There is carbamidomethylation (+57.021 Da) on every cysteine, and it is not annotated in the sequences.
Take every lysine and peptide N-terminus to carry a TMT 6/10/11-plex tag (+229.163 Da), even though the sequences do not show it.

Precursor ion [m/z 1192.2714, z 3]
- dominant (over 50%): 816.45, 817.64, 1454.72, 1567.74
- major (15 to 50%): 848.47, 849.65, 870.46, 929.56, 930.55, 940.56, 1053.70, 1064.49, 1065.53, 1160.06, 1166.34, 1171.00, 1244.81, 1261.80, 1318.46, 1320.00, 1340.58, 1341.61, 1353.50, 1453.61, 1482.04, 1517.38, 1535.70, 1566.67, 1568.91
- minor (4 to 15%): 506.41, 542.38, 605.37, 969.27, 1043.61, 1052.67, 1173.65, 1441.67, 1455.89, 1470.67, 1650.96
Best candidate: VQALNDVGFAPEPAAVMGHSGEDLPMVAPGNVR (highly likely, 90%)
PTMs: only the fixed ones | Theoretical neutral mass: 3573.7911 Da | Bond coverage: 12 of 32 | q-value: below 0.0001 | Species: Mus musculus | Residues whose order the peaks leave open: V1-D6, V7-F9, A15-H19, S20-D23, P25-V27, P29-R33
Peak annotations: y5 = 542.38, y9 = 940.56, y10 = 1053.70, y14 = 1441.67, y19^2 = 969.27, y23^2 = 1166.34, y27^2 = 1353.50, b6 = 870.46, b9 = 1173.65, b10 = 1244.81, b11 = 1341.61, b12 = 1470.67, b13 = 1567.74, b23^2 = 1261.80, b24^2 = 1318.46, b27^2 = 1482.04, b28^2 = 1517.38, b13 13C = 1568.91

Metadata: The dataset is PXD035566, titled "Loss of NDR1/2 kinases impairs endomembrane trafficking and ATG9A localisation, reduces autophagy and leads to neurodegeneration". Species of origin: Mus musculus. The sample: strain: C57BL/6J background; material: hippocampus; time: postnatal day 20; extract: total proteome (phospho-enrichment flow-through), high-pH reversed-phase fraction; tmt mix: 5 control and 5 Ndr1/2 double knockout hippocampi; fraction: high-pH fraction 4. The digesting enzyme was trypsin. Measured on Orbitrap Eclipse (CID). Low-resolution MS/MS; allow 0.5 m/z on fragment masses.